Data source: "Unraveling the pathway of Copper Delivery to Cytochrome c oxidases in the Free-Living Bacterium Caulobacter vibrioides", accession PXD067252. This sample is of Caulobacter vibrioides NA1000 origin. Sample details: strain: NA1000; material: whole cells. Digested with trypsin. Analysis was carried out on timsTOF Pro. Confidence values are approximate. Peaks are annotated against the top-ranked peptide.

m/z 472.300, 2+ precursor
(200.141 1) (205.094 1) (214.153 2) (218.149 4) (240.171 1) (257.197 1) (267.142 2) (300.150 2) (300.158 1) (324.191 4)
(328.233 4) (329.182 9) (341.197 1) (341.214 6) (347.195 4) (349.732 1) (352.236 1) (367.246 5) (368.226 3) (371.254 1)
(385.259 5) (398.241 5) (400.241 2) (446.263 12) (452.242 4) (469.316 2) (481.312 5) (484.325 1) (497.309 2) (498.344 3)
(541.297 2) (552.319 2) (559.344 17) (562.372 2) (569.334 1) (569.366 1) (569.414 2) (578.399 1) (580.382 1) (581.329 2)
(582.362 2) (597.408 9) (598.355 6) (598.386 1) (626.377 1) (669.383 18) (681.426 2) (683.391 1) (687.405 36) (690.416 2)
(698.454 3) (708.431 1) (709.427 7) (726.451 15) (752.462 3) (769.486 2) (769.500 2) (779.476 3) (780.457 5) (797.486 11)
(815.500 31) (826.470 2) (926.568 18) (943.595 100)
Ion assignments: y2 218.15, y3 347.20, y4 446.26, y5 559.34, y6 687.41, y7 815.50, b2 257.20, b3 385.26, b4 498.34, b5 597.41, b6 726.45, b7 797.49, y2-H2O 200.14, y3-H2O 329.18, y6-H2O 669.38, b2-NH3 240.17, b3-H2O 367.25, b3-NH3 368.23, b4-NH3 481.31, b5-NH3 580.38, b6-H2O 708.43, b6-NH3 709.43, b7-H2O 779.48, b7-NH3 780.46, a5 569.41, a6 698.45, prec 943.60, int. VEA 300.16, int. KQLV 469.32
Shortlist: {"KKQLVEAK": "99%"}
Mods: none
Molecular formula: C42H78N12O12
Calculated mass: 942.5862 Da
Matched intensity: 77%
Bonds covered: 7 of 7
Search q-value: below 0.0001
From protein: Chaperone protein DnaK (dnaK, P20442)
Order taken from the database: none